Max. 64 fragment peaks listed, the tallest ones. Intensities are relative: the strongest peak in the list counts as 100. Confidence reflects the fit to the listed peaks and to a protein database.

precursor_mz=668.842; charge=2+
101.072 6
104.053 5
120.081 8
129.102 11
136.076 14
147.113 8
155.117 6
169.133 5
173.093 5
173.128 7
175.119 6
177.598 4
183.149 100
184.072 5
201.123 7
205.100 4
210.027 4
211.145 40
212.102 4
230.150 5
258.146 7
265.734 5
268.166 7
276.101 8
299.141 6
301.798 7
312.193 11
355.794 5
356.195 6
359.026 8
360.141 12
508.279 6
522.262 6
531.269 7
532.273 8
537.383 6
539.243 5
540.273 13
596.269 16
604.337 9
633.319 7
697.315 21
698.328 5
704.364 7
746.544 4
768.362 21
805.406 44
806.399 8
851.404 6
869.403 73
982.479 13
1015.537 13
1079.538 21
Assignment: SGIPITATGTM(+15.99)GSK
P(correct): 99%
Formula: C55H97N15O21S
Backbone bonds with an ion: 8 of 13
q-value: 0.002
Protein's organism: Mus musculus
Termini: one end was not made by the enzyme
Order not shown by the fragments: S1-I3, T10-S13
Labelled peaks:
m/z 104.05: imm M
m/z 129.10: y1-H2O
m/z 147.11: y1
m/z 230.15: a3
m/z 258.15: b3
m/z 268.17: internal GIP
m/z 312.19: internal PIT
m/z 531.27: y11-H2O^2+
m/z 532.27: y6-CH4SO
m/z 539.24: y5
m/z 540.27: y11^2+
m/z 596.27: y6
m/z 633.32: y7-CH4SO
m/z 697.32: y7
m/z 768.36: y8
m/z 805.41: y9-CH4SO
m/z 851.40: y9-H2O
m/z 869.40: y9
m/z 982.48: y10
m/z 1015.54: y11-CH4SO
m/z 1079.54: y11

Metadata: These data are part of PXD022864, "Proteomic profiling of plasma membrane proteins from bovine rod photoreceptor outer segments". The study covers Bos taurus and Mus musculus. Conditions of this sample: material: retina serial section; section number: 4. The proteins were cleaved with trypsin. The fragmentation method was HCD, and the measurements were made on Q Exactive HF.